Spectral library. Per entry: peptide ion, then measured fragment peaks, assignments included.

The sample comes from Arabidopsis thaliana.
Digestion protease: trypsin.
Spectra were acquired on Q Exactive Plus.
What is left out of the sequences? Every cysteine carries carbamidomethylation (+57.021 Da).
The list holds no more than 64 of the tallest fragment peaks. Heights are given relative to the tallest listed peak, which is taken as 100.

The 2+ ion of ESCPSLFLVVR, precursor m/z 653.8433
101.070/5
102.055/5 <a1>
110.070/7
116.016/4
120.080/17 <Imm-F>
129.102/23
130.086/5
133.042/64 <Imm-C(cam)>
136.075/12
147.112/7
153.064/3
157.096/6 <internal PS-CO>
167.080/4 <internal PS-H2O>
169.132/3
171.075/24
173.127/7 <internal SL-CO>
175.118/19 <y1>
181.060/8
185.092/8 <internal PS>
185.163/3
187.144/8
189.083/4 <a2>
197.127/4
198.085/5
199.070/8 <b2-H2O>
201.121/5 <internal SL>
215.139/4
216.097/7
217.079/3 <b2>
219.077/19
229.117/3
242.149/6
244.163/3
247.073/5
250.081/4
258.090/3 <internal CP>
261.157/3 <internal LF>
268.090/3
274.183/10 <y2>
280.167/4
294.181/3
298.174/3 <internal PSL>
313.095/3
330.107/4
331.105/4
341.087/26
343.194/3
348.122/4
359.099/37 <b3-H2O>
373.253/11 <y3>
377.107/6 <b3>
465.788/8 <y8++>
466.297/4
486.336/17 <y4>
525.174/6
545.808/5 <y9++>
633.411/31 <y5>
642.289/3
746.495/12 <y6>
833.511/20 <y7>
912.566/3 <y8-H2O>
930.583/100 <y8>
1090.589/5 <y9>
1091.606/4
Match confidence: 99%

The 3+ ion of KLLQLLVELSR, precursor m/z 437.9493
102.055/7 <Imm-E>
110.071/3
112.087/2 <Imm-R-NH3>
115.086/2
120.080/100
129.102/18
130.065/2
136.075/3
147.112/7
157.095/2
158.091/3 <y1-NH3>
171.111/3
171.149/2
174.584/2
175.119/26 <y1>
176.119/3
185.128/2
185.164/5
191.116/12
197.127/4
197.163/10
199.180/8 <internal LL-CO>
201.122/4 <internal LS>
213.156/3
219.112/9
227.173/3 <internal LL>
229.118/9 <internal VE>
231.121/3
233.164/14 <b4-H2O++>
235.115/3
242.149/13 <internal LQ>
245.122/4 <y2-NH3>
261.158/9
262.148/15 <y2>
267.148/5
288.043/3
295.141/3
301.182/2
341.124/9
355.125/3
355.233/17 <internal LLQ>
366.174/2
375.233/23 <y3>
420.234/3
421.282/2
465.161/2
466.305/9 <b4-NH3>
483.329/14 <b4>
486.265/10 <y4-H2O>
504.276/53 <y4>
568.418/4 <a5>
576.328/4
579.382/13 <b5-NH3>
596.405/26 <b5>
603.347/66 <y5>
604.342/14
681.505/2
692.470/3 <b6-NH3>
709.490/15 <b6>
716.426/9 <y6>
723.407/4
836.487/9
949.559/2
1235.331/2
Match confidence: 99%

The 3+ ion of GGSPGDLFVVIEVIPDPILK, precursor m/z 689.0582
102.055/8 <Imm-E>
104.053/2
120.080/22 <Imm-F>
129.102/7 <y1-H2O>
130.086/3 <y1-NH3>
136.075/6
147.112/7 <y1>
156.076/3
175.119/2
183.149/8 <internal IP-CO>
185.092/3 <internal SP>
185.164/11 <internal VI-CO>
201.122/3 <internal DL-CO>
202.080/8 <b3>
211.143/6 <internal IP>
213.086/8 <internal PD>
213.160/6 <internal VI>
215.140/8 <internal IE-CO>
229.118/6 <internal DL>
243.132/17 <internal IE>
260.196/12 <y2>
270.109/8 <internal PGD>
310.138/3 <internal PDP>
324.226/8 <internal PIL>
341.711/2 <y6++>
342.203/17 <internal VIE>
361.227/2
383.196/4
395.227/7
423.226/17 <internal IPDP>
441.266/3
470.334/60 <y4>
508.307/3
530.257/9 <internal PGDLF>
536.306/11 <internal PDPIL>
629.336/11
630.325/3
671.343/2
682.418/100 <y6>
713.326/3 <b8-H2O>
716.354/2
728.394/16
731.334/2 <b8>
795.492/23 <y7>
812.395/11 <b9-H2O>
813.409/3
816.432/2
830.394/8 <b9>
831.417/3
841.467/3
894.566/11 <y8>
895.552/7
911.444/12
912.464/4
929.484/10 <b10>
970.524/3
1023.605/14 <y9>
1024.593/9
1042.559/2 <b11>
1136.682/3 <y10>
1137.701/3
1154.557/3
1171.601/8 <b12>
1617.090/2
Match confidence: 99%